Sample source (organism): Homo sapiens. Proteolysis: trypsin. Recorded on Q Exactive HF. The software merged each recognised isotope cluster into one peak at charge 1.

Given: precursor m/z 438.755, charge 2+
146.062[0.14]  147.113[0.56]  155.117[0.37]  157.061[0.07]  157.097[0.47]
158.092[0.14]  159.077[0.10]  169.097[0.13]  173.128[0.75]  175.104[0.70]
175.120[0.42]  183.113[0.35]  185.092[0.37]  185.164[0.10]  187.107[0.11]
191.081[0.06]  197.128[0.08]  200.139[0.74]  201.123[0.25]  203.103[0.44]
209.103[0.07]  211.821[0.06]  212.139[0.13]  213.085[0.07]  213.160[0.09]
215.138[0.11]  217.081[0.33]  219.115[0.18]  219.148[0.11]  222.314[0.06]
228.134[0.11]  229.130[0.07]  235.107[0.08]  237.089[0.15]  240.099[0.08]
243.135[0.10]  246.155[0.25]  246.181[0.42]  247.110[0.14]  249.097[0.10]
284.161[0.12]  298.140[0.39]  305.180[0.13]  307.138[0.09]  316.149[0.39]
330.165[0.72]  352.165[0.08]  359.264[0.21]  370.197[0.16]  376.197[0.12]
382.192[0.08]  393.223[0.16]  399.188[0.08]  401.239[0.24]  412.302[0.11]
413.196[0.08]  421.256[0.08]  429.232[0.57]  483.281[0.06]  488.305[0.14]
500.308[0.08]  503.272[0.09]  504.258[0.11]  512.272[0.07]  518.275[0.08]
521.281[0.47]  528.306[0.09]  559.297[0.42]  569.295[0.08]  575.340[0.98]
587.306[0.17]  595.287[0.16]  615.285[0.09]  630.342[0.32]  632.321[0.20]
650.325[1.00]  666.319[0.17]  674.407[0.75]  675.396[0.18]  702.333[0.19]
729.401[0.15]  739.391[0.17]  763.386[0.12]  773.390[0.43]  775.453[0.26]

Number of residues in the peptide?
8 residues in total.

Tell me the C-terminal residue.
K, lysine.

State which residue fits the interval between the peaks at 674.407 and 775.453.
The residue matching the gap of 101.046 is threonine (T), residue mass 101.048.

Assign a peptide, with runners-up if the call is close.
TTVSELVK (confidence 0.99)

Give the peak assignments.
[(575.34, "y5"), (674.41, "y6"), (330.17, "SEL internal"), (175.10, "a2"), (429.23, "VSEL internal"), (147.11, "y1"), (203.10, "b2"), (246.18, "y2"), (316.15, "VSE internal"), (298.14, "VSE-H2O internal"), (185.09, "b2-H2O"), (775.45, "y7"), (359.26, "y3"), (488.31, "y4"), (284.16, "b3-H2O")]